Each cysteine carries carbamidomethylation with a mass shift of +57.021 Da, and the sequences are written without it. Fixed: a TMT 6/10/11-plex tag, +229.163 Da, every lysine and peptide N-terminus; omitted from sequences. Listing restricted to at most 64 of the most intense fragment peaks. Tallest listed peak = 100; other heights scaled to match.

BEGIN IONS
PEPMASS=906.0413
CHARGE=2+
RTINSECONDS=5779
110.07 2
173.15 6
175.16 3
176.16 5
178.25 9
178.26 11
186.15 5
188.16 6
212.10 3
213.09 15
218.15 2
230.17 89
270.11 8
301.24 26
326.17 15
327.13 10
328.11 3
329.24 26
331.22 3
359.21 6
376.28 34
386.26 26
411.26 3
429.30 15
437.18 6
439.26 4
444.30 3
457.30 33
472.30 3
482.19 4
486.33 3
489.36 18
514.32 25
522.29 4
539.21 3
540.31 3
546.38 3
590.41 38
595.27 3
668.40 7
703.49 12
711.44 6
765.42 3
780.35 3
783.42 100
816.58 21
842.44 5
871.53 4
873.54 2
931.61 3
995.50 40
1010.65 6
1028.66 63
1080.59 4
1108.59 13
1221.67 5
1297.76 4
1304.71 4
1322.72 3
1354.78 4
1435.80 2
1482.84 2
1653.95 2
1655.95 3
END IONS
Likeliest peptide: VGAGPGDPDLITLK - high
PTMs: only the fixed ones
Elemental formula: C76[13C]8H141N17[15N]2O24
Calculated mass: 1810.0606 Da
Precursor mass error: +4.1 ppm
Share of listed intensity explained: 87%
Interpreted peaks: 212.10 is internal-GPG | 213.09 is internal-DP | 230.17 is intact tag | 270.11 is internal-PGD | 301.24 is a1 | 326.17 is internal-PDL | 327.13 is internal-GPGD | 328.11 is internal-DPD | 329.24 is b1 | 376.28 is y1 | 386.26 is b2 | 429.30 is a3 | 439.26 is internal-PDLI | 457.30 is b3 | 482.19 is internal-PGDPD | 486.33 is a4 | 489.36 is y2 | 514.32 is b4 | 540.31 is internal-PDLIT | 590.41 is y3 | 595.27 is internal-PGDPDL | 668.40 is b6 | 703.49 is y4 | 765.42 is b7-H2O | 783.42 is b7 | 816.58 is y5 | 931.61 is y6 | 995.50 is b9 | 1010.65 is y7-H2O | 1028.66 is y7 | 1080.59 is a10 | 1108.59 is b10 | 1221.67 is b11 | 1297.76 is y10 | 1304.71 is b12-H2O | 1322.72 is b12 | 1354.78 is y11 | 1435.80 is b13 | 1482.84 is y13

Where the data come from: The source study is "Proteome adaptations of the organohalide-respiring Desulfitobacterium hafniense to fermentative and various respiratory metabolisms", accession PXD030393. The analysed material came from Desulfitobacterium hafniense DCB-2. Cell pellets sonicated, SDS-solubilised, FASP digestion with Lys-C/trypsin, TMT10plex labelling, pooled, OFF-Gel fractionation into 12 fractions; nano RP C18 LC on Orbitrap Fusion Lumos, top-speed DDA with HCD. Conditions of this sample: strain: DCB-2; material: cells; extract: OFF-Gel peptide fraction; fraction: 01. Cleavage enzyme: trypsin. Instrument = Orbitrap Fusion Lumos; fragmentation = HCD.